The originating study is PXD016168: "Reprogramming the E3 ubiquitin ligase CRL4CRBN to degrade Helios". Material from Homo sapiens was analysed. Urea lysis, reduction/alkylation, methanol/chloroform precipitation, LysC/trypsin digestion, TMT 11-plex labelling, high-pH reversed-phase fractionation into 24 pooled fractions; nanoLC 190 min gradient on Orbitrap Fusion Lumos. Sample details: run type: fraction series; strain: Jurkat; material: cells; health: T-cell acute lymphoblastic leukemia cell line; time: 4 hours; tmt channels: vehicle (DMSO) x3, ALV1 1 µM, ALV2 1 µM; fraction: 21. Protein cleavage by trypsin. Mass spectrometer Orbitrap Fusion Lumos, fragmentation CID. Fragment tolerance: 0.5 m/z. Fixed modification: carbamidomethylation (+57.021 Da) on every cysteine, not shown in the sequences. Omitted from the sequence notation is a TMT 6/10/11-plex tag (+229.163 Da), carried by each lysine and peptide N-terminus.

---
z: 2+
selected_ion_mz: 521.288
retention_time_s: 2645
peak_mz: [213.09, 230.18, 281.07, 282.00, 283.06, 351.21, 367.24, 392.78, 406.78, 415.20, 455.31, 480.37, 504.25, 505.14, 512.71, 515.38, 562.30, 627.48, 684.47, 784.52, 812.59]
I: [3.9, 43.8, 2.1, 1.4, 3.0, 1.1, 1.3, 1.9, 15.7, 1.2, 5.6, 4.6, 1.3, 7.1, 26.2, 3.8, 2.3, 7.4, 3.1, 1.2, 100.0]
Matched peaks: 230.18 -> y2 +PN | 562.30 -> y5 +FGQ | 367.24 -> b1 +H | 480.37 -> b2 +L | 627.48 -> b3 +F | 684.47 -> b4 +G | 812.59 -> b5 +Q | 406.78 -> b5 2+ | 455.31 -> b6 2+ +P | 213.09 -> y2-NH3
Rank 1: HLFGQPN (0.99)
Modifications: only the fixed ones
Intensity explained: 79%
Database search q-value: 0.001
Measured neutral mass: 1040.561 Da
Peptide ends: one end was not made by the enzyme
Residues whose order the peaks leave open: none